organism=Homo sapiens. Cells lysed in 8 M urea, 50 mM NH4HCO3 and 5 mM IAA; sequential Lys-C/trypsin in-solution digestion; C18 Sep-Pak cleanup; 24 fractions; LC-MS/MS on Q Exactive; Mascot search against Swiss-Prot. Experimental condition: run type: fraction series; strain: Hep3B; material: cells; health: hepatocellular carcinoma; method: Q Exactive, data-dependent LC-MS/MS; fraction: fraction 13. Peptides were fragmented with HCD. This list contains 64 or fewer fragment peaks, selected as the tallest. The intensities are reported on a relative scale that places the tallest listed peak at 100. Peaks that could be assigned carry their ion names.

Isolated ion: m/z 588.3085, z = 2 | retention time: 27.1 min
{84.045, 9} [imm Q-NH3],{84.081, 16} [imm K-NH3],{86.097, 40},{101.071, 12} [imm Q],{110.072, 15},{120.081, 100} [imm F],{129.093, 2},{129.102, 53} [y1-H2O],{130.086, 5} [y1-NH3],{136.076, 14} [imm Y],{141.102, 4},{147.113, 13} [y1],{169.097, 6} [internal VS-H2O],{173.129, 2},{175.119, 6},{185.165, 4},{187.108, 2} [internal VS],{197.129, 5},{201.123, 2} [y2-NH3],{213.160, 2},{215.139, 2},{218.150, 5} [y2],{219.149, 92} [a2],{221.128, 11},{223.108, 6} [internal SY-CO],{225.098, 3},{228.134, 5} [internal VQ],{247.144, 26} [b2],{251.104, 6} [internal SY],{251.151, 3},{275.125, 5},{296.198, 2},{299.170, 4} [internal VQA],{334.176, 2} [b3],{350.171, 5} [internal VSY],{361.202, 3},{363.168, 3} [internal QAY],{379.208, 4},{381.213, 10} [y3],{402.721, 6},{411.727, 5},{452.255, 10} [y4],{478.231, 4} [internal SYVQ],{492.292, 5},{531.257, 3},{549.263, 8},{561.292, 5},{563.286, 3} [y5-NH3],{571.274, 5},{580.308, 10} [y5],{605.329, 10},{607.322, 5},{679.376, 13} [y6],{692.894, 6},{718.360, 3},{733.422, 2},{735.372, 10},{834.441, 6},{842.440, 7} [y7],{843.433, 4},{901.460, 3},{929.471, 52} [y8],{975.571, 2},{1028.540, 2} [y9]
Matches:
1. FVSYVQAYAK (0.99)
Modified residues: none
Calculated mass: 1174.6023 Da
Intensity explained: 71%
From protein: ATP-dependent RNA helicase DDX55 (DDX55, Q8NHQ9)
Protein positions: 425-434
Protein's organism: Homo sapiens
Residues whose order the peaks leave open: none